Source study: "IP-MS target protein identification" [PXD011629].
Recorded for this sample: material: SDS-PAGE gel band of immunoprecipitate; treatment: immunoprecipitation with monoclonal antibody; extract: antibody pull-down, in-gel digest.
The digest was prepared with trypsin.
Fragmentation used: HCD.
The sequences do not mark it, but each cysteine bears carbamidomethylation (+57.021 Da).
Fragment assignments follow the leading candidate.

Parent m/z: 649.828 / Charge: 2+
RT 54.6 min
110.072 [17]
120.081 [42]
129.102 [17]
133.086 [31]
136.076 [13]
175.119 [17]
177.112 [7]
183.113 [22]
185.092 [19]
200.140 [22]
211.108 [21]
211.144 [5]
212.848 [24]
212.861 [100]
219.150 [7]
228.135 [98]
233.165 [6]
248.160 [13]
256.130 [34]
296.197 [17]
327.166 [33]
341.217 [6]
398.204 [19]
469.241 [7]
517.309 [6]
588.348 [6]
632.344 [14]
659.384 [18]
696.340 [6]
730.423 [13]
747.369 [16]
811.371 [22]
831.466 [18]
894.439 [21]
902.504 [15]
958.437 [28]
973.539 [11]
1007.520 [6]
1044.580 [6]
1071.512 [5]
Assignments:
ion	m/z
b2	228.135
F immonium	120.081
y8	958.437
a2	200.140
y7	811.371
y8-CH4SO	894.439
b2-NH3	211.108
y1-H2O	129.102
y7-CH4SO	747.369
y6-CH4SO	632.344
y2	248.160
y9-CH4SO	1007.520
y6	696.340
b3	341.217
y9	1071.512
Assignment: LNIFDMM(+15.99)AVTK [low, 55%] / LNIFDM(+15.99)MAVTK [low, 45%]
Protein's organism: Homo sapiens